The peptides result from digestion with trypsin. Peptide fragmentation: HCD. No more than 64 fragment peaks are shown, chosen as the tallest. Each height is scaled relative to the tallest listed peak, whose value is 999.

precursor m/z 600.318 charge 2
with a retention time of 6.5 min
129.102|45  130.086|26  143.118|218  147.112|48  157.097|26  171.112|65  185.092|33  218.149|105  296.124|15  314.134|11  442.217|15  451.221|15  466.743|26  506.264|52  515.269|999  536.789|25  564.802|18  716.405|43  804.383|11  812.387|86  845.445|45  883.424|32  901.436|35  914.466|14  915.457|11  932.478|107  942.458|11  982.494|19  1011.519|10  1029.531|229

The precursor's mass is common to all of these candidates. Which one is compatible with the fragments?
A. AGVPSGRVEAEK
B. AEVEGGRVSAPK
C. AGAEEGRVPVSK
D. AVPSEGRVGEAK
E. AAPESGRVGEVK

D (AVPSEGRVGEAK). b and y ion matches: 2 for A, 2 for B, 2 for C, 11 for D and 2 for E.

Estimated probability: 0.90
Explained peaks:
y10 2+	515.27
y10	1029.53
a2	143.12
y9	932.48
y2	218.15
b2	171.11
y10-H2O 2+	506.26
y1	147.11
y8	845.45
y1-H2O	129.10
y7	716.41
internal PS	185.09
y1-NH3	130.09
internal VG	157.10
y9 2+	466.74
b10	982.49
y11 2+	564.80
internal PSE-H2O	296.12
y9-H2O	914.47
y9-NH3	915.46
internal PSE	314.13
y10-H2O	1011.52